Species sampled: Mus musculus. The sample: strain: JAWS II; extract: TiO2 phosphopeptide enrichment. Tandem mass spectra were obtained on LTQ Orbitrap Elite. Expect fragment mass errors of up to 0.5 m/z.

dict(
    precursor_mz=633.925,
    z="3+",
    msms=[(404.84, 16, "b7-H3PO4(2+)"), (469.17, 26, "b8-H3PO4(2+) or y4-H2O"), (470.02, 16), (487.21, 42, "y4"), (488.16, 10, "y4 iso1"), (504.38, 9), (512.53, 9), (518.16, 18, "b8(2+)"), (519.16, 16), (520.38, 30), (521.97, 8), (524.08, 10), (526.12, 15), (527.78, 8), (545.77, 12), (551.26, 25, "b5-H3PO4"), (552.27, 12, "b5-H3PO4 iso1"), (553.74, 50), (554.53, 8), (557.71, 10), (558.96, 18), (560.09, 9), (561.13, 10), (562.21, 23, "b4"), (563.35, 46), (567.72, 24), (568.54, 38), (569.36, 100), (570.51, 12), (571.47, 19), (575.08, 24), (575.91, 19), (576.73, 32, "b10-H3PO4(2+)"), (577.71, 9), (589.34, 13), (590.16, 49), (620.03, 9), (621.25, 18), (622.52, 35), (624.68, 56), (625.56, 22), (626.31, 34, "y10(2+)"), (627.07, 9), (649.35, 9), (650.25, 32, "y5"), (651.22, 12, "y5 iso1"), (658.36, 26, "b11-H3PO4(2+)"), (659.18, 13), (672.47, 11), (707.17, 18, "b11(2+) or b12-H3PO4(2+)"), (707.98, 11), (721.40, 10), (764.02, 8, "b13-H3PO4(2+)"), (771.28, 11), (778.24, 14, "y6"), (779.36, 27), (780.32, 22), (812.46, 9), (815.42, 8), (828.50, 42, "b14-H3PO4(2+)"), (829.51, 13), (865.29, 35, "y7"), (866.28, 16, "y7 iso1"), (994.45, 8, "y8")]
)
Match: HKS(ph)ESPC(cam)ESQYPNEK
Est. probability: 0.55
Runners-up: HKSES(ph)PC(cam)ESQYPNEK, probability 0.45
These differ only in where the modification sits.
Protein match: THO complex subunit 2 (Thoc2, B1AZI6) | Location: 1512-1526 | Measured neutral mass: 1898.753 Da